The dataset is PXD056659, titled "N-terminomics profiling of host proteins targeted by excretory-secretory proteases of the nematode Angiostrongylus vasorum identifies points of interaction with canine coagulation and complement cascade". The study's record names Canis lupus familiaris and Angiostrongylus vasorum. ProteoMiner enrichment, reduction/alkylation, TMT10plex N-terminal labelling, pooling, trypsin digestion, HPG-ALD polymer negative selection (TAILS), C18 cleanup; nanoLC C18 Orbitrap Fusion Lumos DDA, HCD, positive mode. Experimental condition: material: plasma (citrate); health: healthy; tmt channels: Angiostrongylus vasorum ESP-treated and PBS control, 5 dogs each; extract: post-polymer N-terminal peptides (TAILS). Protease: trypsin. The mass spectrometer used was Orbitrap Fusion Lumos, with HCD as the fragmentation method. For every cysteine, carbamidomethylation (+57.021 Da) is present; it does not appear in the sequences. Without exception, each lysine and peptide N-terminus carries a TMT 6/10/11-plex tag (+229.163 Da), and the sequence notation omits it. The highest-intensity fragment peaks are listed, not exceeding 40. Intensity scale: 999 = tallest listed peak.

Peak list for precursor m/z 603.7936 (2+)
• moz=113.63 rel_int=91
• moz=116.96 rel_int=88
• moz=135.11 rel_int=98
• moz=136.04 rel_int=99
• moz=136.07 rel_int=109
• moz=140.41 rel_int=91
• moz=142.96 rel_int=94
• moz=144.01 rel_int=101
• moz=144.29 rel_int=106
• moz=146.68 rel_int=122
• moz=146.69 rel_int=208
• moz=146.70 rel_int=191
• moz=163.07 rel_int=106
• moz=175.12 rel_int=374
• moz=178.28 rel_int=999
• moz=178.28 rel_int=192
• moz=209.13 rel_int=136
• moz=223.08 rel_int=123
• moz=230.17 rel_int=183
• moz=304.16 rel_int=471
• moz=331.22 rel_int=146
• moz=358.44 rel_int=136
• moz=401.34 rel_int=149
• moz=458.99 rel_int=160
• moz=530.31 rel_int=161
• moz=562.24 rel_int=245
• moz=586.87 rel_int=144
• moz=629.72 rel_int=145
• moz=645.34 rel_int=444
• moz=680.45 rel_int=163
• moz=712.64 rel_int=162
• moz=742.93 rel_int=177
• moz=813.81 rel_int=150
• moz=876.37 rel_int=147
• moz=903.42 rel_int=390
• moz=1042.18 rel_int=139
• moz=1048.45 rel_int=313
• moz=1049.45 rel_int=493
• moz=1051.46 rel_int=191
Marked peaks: y1 +R = 175.12 | y2 +E = 304.16 | y4 +EE = 562.24 | y7 +AQD = 876.37 | b1 +T = 331.22 | b3 +AQ = 530.31 | b4 +D = 645.34 | b6 +EE = 903.42 | tag ion = 230.17
Candidates, best first:
1. TAQDEEER: 95%
PTMs: only the fixed ones; Elemental formula: C45[13C]4H80N13[15N]O21; Monoisotopic mass: 1205.5727 Da; Cleavages seen: 5 of 7; Protein match: Joining chain of multimeric IgA and IgM (JCHAIN, A0A8C0Q3V1); Residues: 22-29; Order not shown by the fragments: A2-Q3